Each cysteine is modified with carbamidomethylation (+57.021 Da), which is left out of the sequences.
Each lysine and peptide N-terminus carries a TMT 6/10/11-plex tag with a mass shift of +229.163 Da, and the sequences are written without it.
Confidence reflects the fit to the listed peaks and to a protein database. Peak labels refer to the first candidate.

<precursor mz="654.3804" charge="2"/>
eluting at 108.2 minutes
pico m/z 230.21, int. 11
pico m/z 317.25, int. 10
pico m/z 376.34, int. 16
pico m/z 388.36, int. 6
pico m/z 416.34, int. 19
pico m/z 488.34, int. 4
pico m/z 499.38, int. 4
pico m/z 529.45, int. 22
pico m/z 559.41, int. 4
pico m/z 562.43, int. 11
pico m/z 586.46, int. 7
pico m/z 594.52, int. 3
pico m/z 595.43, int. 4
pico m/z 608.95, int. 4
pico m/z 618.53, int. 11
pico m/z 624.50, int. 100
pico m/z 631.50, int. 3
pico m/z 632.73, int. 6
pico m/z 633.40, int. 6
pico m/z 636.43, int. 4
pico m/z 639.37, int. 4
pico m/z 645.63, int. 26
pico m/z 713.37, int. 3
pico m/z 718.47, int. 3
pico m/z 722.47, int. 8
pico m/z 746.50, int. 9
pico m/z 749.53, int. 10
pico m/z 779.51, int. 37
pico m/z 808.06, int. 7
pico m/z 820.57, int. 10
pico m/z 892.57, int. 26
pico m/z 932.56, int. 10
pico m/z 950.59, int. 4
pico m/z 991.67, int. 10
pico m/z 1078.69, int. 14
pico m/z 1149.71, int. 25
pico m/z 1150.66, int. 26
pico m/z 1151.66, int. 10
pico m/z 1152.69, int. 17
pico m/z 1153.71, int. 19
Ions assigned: [(376.34, "y1"), (562.43, "y2"), (722.47, "y3"), (779.51, "y4"), (892.57, "y5"), (991.67, "y6"), (317.25, "b1"), (416.34, "b2"), (529.45, "b3"), (586.46, "b4"), (746.50, "b5"), (932.56, "b6"), (388.36, "a2"), (718.47, "a5"), (645.63, "precursor-18(2+)")]
Top hit: SVLGCWK
Confidence: firm, 99%
Modified residues: only the fixed ones
Error: -0.8 ppm
Explained intensity: 41%
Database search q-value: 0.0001
Protein: Separin (ESPL1, Q14674)
Location: 1797-1803
Taxon: Homo sapiens
Precursor neutral mass: 1306.746 Da
Stretches of unproven order: none

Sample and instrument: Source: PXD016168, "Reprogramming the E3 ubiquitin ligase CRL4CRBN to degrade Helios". Sample organism: Homo sapiens. The sample: run type: fraction series; strain: Jurkat; material: cells; health: T-cell acute lymphoblastic leukemia cell line; time: 4 hours; tmt channels: vehicle (DMSO) x3, ALV1 1 µM, ALV2 1 µM; fraction: 21. The peptides come from proteins digested with trypsin. How were the spectra acquired? On Orbitrap Fusion Lumos, using CID. Expect fragment mass errors of up to 0.5 m/z.